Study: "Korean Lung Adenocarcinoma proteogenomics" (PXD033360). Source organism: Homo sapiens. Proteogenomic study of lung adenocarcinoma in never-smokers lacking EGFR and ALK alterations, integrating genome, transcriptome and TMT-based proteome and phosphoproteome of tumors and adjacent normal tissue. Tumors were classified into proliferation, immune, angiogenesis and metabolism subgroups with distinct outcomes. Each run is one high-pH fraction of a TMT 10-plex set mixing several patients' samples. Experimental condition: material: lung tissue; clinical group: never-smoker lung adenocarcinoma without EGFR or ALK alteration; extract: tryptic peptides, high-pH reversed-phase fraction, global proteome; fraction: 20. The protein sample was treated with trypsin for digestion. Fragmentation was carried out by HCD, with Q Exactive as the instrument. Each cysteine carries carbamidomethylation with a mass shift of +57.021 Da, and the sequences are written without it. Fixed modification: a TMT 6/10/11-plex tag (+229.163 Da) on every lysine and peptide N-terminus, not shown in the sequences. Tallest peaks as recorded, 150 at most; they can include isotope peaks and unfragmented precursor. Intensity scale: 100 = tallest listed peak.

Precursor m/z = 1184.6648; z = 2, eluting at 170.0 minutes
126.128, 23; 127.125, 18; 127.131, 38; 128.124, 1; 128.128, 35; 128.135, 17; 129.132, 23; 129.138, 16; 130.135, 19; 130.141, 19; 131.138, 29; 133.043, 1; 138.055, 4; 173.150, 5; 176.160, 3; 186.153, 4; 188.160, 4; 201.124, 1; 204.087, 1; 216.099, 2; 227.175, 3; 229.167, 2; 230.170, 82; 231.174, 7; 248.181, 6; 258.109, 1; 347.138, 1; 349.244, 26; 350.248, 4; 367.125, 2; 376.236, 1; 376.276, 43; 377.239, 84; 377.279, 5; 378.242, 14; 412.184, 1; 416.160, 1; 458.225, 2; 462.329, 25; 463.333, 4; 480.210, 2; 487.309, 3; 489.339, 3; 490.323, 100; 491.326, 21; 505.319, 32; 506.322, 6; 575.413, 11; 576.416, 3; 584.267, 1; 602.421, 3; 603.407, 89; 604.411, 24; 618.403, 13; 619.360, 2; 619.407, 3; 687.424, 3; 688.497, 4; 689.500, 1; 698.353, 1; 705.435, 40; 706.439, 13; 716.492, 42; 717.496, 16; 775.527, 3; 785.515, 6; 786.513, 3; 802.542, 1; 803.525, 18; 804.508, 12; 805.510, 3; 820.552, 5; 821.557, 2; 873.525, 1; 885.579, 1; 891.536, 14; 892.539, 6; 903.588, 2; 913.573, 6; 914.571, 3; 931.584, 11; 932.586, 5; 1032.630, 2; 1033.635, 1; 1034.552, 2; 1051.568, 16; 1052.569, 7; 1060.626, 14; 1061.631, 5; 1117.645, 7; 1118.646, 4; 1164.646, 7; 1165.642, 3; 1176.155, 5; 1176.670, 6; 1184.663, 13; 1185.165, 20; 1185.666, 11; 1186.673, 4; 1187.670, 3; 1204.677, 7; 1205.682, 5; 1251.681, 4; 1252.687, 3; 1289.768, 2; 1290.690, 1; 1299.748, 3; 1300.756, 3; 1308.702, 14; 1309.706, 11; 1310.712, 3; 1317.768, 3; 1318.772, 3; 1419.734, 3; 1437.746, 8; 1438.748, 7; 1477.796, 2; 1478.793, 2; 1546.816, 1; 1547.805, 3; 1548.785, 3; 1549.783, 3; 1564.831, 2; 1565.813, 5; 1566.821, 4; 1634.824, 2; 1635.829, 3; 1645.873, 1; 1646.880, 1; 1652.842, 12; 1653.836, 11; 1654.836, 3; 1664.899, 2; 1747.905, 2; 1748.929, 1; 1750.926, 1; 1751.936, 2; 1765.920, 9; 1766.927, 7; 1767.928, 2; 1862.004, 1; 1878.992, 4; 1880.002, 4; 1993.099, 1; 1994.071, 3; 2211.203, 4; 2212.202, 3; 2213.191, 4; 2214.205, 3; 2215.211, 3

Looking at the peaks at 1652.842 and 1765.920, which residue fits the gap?
A difference of 113.078 is observed; it matches leucine or isoleucine (L/I), residue mass 113.084.

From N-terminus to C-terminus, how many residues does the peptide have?
A total of 17 residues.

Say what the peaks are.
376.276 y1 +K, 505.319 y2 +E, 618.403 y3 +I, 705.435 y4 +S, 804.508 y5 +V, 891.536 y6 +S, 1051.568 y7 +C, 1164.646 y8 +L, 1251.681 y9 +S, 1308.702 y10 +G, 1437.746 y11 +E, 1565.813 y12 +Q, 1652.842 y13 +S, 1765.920 y14 +L, 1878.992 y15 +I, 377.239 b1 +F, 490.323 b2 +I, 603.407 b3 +I, 716.492 b4 +L, 803.525 b5 +S, 931.584 b6 +Q, 1060.626 b7 +E, 1117.645 b8 +G, 1204.677 b9 +S, 1317.768 b10 +L, 1477.796 b11 +C, 1564.831 b12 +S, 1750.926 b14 +VS, 487.309 y2-18, 687.424 y4-18, 873.525 y6-18, 1290.690 y10-18, 1419.734 y11-18, 1548.785 y12-17, 1634.824 y13-18, 1747.905 y14-18, 785.515 b5-18, 913.573 b6-18, 1299.748 b10-18, 1546.816 b12-18, 1547.805 b12-17, 1645.873 b13-18, 349.244 a1, 462.329 a2, 575.413 a3, 688.497 a4, 775.527 a5, 903.588 a6, 1032.630 a7, 1289.768 a10, 1176.155 precursor-17(2+), 1184.663 precursor(2+), 201.124 internal LS, 216.099 internal SQ, 227.175 internal II, 258.109 internal QE, 347.138 internal CSV, 458.225 internal LSQE, 133.043 immonium C(cam), 230.170 tag ion, 126.128 reporter, 127.125 reporter, 127.131 reporter, 128.124 reporter, 128.128 reporter, 128.135 reporter, 129.132 reporter, 129.138 reporter, 130.135 reporter, 130.141 reporter, 131.138 reporter, 231.174 tag ion 13C, 350.248 a1 13C, 377.279 y1 13C, 378.242 b1 13C, 463.333 a2 13C, 491.326 b2 13C, 506.322 y2 13C, 576.416 a3 13C, 604.411 b3 13C, 619.407 y3 13C, 689.500 a4 13C, 706.439 y4 13C, 717.496 b4 13C, 786.513 b5-18 13C, 805.510 y5 13C, 892.539 y6 13C, 914.571 b6-18 13C, 932.586 b6 13C, 1033.635 a7 13C, 1052.569 y7 13C, 1061.631 b7 13C, 1118.646 b8 13C, 1165.642 y8 13C, 1185.165 precursor(2+) 13C, 1185.666 precursor(2+) 13C2, 1205.682 b9 13C, 1252.687 y9 13C, 1300.756 b10-18 13C, 1309.706 y10 13C, 1310.712 y10 13C2, 1318.772 b10 13C, 1438.748 y11 13C, 1478.793 b11 13C, 1549.783 y12-17 13C, 1566.821 y12 13C, 1635.829 y13-18 13C, 1646.880 b13-18 13C, 1653.836 y13 13C, 1654.836 y13 13C2, 1766.927 y14 13C, 1767.928 y14 13C2, 1880.002 y15 13C

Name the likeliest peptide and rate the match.
FIILSQEGSLCSVSIEK [0.99]

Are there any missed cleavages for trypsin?
None.

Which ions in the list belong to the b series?
b1, b2, b3, b4, b5, b6, b7, b8, b9, b10, b11, b12 and b14.